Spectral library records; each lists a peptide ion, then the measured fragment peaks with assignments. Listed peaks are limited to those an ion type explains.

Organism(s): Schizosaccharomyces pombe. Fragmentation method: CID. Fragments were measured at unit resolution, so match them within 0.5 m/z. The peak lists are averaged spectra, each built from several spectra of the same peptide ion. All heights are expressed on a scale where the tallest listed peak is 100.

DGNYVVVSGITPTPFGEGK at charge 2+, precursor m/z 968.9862
634.4 16 y6
730.4 9 b7-NH3
747.5 6 b7
817.4 11 b8-NH3
832.4 62 y8
833.4 14 y8 isotope
834.4 8 b8
891.5 6 b9
933.4 100 y9
934.4 23 y9 isotope
986.4 8 b10-H2O
987.5 14 b10-NH3
1004.4 33 b10
1005.5 9 b10 isotope
1046.5 9 y10
1087.5 12 b11-H2O
1088.4 11 b11-H2O isotope
1103.5 32 y11
1104.7 12 y11 isotope
1105.5 32 b11
1106.5 9 b11 isotope
1190.5 33 y12
1191.7 11 y12 isotope
1289.6 20 y13
1290.6 8 y13 isotope
1303.6 10 b13
1388.7 13 y14
1389.7 6 y14 isotope
1733.6 7 b17
Match confidence: confident, 99%